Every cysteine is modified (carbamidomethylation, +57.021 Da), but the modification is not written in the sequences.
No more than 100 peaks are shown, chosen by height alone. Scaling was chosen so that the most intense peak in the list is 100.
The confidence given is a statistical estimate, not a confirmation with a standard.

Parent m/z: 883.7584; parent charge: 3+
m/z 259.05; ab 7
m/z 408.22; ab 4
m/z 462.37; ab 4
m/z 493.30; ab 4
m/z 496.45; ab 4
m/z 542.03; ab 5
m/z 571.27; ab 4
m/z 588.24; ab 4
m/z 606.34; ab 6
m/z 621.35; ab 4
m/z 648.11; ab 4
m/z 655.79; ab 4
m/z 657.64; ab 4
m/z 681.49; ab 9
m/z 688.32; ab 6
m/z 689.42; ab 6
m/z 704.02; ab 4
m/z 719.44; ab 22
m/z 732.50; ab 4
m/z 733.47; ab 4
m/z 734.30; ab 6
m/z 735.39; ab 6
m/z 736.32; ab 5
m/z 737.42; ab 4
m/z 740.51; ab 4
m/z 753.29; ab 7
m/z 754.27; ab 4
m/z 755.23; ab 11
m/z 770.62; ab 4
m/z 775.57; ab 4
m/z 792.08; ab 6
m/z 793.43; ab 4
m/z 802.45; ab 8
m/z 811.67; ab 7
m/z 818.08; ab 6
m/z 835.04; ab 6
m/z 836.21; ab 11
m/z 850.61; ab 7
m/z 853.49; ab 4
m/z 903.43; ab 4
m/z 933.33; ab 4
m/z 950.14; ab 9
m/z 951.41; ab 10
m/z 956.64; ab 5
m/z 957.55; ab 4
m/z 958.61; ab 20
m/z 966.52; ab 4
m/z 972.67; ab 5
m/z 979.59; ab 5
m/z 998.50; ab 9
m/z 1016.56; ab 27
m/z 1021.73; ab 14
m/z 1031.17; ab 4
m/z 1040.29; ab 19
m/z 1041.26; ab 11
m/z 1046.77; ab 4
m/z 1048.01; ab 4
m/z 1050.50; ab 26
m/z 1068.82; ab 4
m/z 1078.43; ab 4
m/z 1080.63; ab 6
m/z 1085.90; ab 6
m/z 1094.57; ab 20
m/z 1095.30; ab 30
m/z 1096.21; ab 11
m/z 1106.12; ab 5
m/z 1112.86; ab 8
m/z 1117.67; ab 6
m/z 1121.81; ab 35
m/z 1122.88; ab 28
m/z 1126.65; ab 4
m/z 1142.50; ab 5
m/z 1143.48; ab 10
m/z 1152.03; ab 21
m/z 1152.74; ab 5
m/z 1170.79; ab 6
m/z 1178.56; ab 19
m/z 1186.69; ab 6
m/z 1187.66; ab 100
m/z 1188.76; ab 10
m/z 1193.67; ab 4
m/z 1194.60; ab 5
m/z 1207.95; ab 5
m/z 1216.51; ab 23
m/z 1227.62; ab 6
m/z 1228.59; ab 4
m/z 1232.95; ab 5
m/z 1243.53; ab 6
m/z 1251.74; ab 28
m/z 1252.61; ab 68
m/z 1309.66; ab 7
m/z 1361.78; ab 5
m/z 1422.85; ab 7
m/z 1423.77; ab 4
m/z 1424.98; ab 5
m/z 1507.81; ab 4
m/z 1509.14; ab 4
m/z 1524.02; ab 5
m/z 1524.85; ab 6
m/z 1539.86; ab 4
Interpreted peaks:
408.22 → y3 +MEE
571.27 → y4 +Y
734.30 → y5 +Y
998.50 → y7 +TY
1227.62 → y9 +TK
972.67 → y15^2
1094.57 → y17^2 +PF
1152.03 → y18^2 +N
1216.51 → y19^2 +E
853.49 → b7
1309.66 → b11
1422.85 → b12 +L
958.61 → b16^2
1040.29 → b17^2 +Y
1121.81 → b18^2 +Y
259.05 → y2-18
836.21 → b7-17
1050.50 → b9-18
1251.74 → y20^2 or b20^2
1228.59 → y9 iso1
1423.77 → b12 iso1
Best hit: FAENPFFTNKILTKTYYYMEE (very high)
Modified residues: none; Precursor mass error: +0.9 ppm; Explained intensity: 28%; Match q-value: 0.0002; Protein: Putative nucleosome assembly protein C364.06 (SPCC364.06, O59797); Species: Schizosaccharomyces pombe; Order not shown by the fragments: F1-A2, P5-F6, T8-I11, T13-K14, T15-Y16, M19-E21

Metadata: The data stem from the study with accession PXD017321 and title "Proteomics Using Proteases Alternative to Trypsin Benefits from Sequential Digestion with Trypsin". Sample from Schizosaccharomyces pombe OY26. Sample conditions: strain: oy26; material: whole cell lysate; extract: in-gel digest with GluC. The sample was digested using Glu-C. The fragmentation method was CID, and the measurements were made on LTQ Orbitrap Elite. Fragments were measured at unit resolution, so match them within 0.5 m/z.